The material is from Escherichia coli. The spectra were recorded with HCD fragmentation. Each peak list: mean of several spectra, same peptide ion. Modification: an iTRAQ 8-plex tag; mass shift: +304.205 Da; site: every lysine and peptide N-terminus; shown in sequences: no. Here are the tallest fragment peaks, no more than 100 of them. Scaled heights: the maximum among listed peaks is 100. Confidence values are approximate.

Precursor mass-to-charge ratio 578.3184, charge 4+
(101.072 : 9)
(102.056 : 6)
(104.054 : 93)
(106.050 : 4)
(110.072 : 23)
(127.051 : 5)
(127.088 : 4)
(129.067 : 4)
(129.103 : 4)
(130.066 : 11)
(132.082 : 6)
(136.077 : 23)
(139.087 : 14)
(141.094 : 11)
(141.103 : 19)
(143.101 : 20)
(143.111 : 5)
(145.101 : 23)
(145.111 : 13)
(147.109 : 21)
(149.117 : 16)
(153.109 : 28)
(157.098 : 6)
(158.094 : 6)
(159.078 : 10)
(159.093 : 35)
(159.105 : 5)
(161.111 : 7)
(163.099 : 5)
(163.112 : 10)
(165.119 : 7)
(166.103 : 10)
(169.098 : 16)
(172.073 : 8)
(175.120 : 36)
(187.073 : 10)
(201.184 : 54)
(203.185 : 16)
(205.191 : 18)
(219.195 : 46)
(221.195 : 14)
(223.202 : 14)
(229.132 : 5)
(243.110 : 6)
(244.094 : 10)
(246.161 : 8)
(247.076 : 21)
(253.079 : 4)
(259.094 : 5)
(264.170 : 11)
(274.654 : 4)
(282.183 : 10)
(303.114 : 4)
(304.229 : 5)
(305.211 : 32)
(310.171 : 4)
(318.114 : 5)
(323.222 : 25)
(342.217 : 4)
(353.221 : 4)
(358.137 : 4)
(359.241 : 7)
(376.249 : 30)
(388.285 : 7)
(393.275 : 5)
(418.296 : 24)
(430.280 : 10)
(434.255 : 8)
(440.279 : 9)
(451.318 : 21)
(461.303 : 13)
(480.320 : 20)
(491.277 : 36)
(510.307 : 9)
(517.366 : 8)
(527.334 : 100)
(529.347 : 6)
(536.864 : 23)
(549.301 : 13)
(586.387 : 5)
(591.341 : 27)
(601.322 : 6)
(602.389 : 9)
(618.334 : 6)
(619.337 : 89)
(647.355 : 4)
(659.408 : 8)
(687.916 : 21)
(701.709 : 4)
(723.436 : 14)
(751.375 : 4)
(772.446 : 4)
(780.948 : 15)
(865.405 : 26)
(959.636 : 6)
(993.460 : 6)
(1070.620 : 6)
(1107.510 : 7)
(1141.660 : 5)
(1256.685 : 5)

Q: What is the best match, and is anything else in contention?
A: {"ADGAMDAGNMLKPALAR": "99%"}

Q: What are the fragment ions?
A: 527.334 is y5 | 104.054 is imm(M) | 619.337 is b4 | 491.277 is b2 | 175.120 is y1 | 305.211 is cleaved tag | 376.249 is b1 | 591.341 is a4 | 865.405 is b6 | 536.864 is y7^2 | 247.076 is internal MD | 687.916 is y10^2 | 480.320 is y6^2 | 141.103 is internal PA-28 | 169.098 is internal PA | 780.948 is y12^2 | 723.436 is y11^2 | 264.170 is y5^2 | 159.078 is internal DA-28 | 244.094 is internal DGA | 430.280 is y4 | 187.073 is internal DA | 282.183 is internal PAL | 602.389 is y8^2 | 510.307 is y5-17 | 101.072 is internal GA-28 | 246.161 is y2 | 659.408 is y9^2 | 172.073 is internal GN | 1107.510 is b9 | 359.241 is y3 | 601.322 is b4-18 | 243.110 is internal AGN | 158.094 is y1-17 | 993.460 is b8 | 959.636 is y6 | 318.114 is internal AMD | 229.132 is y2-17 | 772.446 is y12-17^2 | 358.137 is internal DAGN | 353.221 is internal PALA | 303.114 is internal GNM | 342.217 is y3-17 | 129.067 is internal GA

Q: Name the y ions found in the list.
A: y1, y2, y3, y4, y5, y6, y7, y8, y9, y10, y11 and y12.

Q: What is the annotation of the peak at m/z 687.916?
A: Ion: y10^2. m/z: 687.916. Corresponds to the last 10 residues (GNMLKPALAR), charge 2+.

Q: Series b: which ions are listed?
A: b1, b2, b4, b6, b8 and b9.

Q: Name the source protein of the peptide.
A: Chaperone protein ClpB (clpB, P63284), residues 289 to 305.